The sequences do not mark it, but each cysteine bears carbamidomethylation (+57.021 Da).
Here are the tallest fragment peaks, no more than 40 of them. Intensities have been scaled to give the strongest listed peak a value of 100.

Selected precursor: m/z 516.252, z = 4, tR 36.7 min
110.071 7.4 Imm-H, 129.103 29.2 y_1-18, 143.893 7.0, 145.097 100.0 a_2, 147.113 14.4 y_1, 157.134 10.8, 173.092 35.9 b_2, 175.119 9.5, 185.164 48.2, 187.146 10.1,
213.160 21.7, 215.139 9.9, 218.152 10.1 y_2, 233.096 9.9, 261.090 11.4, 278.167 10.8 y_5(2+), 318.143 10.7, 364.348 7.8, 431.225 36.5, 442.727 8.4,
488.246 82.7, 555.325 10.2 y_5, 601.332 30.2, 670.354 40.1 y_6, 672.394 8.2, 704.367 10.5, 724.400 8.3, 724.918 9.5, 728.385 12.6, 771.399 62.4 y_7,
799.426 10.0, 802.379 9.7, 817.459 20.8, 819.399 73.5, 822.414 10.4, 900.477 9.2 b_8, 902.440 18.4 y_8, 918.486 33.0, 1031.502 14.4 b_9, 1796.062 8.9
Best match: TALDKIEEMEMTN[Deamidated]SHLAK
ID confidence: confident
Mods: deamidation on N13; Cleavages seen: 9 of 17; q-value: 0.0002; Protein's organism: Homo sapiens

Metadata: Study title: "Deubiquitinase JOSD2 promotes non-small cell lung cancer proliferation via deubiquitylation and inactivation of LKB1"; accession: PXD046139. organism=Homo sapiens. Recorded for this sample: material: cell lysate affinity pull-down. enzyme=trypsin. Fragmentation by HCD; spectra measured on Q Exactive Plus.